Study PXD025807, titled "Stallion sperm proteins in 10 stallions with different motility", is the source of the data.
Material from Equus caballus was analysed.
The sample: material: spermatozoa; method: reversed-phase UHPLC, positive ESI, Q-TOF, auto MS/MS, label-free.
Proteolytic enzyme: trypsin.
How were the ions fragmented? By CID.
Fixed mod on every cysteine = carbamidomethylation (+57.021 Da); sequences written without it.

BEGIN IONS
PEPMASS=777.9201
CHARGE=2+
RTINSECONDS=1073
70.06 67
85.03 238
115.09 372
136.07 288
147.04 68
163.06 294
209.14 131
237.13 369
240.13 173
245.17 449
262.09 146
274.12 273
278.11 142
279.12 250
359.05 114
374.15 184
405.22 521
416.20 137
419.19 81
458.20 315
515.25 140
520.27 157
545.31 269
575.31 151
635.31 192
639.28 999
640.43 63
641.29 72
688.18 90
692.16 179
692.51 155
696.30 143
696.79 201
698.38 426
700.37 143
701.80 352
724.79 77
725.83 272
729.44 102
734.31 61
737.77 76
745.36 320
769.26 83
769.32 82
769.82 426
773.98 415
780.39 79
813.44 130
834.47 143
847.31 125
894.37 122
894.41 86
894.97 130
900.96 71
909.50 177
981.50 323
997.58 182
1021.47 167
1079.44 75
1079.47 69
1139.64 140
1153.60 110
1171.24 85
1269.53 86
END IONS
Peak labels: 515.25 [y4], 700.37 [y6 +GK], 813.44 [y7 +L], 997.58 [y9 +AI], 1139.64 [y11 +AA], 274.12 [b2 +LC], 416.20 [b4 +AA], 909.50 [y8-NH3], 70.06 [immonium P]
Interpretation: LCAAAAAILGKPENR
How sure: 90%
Alternative assignments: none
Mods: only the fixed ones
Elemental formula: C66H115N21O20S
Theoretical neutral mass: 1553.8348 Da
Share of listed intensity explained: 11%
Source protein: D-dopachrome decarboxylase (DDT, A0A9L0T8N9)
Species: Equus caballus
Measured neutral mass: 1553.826 Da